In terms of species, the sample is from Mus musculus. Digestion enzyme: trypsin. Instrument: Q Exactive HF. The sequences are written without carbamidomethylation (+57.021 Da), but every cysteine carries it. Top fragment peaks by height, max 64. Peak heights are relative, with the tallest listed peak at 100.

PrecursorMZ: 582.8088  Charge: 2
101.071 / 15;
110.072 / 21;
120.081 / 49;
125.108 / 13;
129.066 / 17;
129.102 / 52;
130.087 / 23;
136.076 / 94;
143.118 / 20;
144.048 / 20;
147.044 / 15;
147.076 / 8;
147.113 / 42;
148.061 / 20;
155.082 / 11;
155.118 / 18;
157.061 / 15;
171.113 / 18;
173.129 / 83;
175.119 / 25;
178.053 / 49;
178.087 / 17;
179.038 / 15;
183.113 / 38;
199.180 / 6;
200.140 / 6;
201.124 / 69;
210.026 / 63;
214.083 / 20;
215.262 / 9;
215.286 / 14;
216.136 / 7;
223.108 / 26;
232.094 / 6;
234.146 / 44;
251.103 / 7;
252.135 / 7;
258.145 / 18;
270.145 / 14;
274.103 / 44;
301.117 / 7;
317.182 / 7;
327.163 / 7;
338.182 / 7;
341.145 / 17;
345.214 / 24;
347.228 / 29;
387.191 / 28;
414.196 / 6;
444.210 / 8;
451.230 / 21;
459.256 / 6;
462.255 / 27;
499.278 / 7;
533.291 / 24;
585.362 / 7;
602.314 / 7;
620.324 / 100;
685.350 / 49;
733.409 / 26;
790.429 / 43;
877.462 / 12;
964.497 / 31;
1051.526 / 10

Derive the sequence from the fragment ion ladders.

Since the precursor at m/z 582.8088 has charge 2+, its neutral mass is 1163.603 Da.

We read the y series from the C-terminus, starting from water plus a proton (19.018):
y1 147.113: +128.095 = K
y2 234.146: +87.033 = S
y3 347.228: +113.082 = L/I
y4 462.255: +115.027 = D
y5 533.291: +71.036 = A
y6 620.324: +87.033 = S
y7 733.409: +113.085 = L/I
y8 790.429: +57.020 = G
y9 877.462: +87.033 = S
y10 964.497: +87.035 = S
y11 1051.526: +87.029 = S
Final y -> MH+: 113.08 = L/I

matched_peptide = LSSSGISADLSK; calculated_mass = 1163.603 Da. These steps cannot tell L from I.

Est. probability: 0.99
Ions assigned: 147.113 is y1; 234.146 is y2; 347.228 is y3; 462.255 is y4; 533.291 is y5; 620.324 is y6; 733.409 is y7; 790.429 is y8; 877.462 is y9; 964.497 is y10; 1051.526 is y11; 201.124 is b2; 129.102 is y1-H2O; 130.087 is y1-NH3; 216.136 is y2-H2O; 602.314 is y6-H2O; 183.113 is b2-H2O; 270.145 is b3-H2O; 414.196 is b5-H2O; 685.350 is b8-H2O; 173.129 is a2; 143.118 is int GI-CO; 171.113 is int GI; 214.083 is int SSG-H2O; 232.094 is int SSG; 258.145 is int SGI; 274.103 is int SAD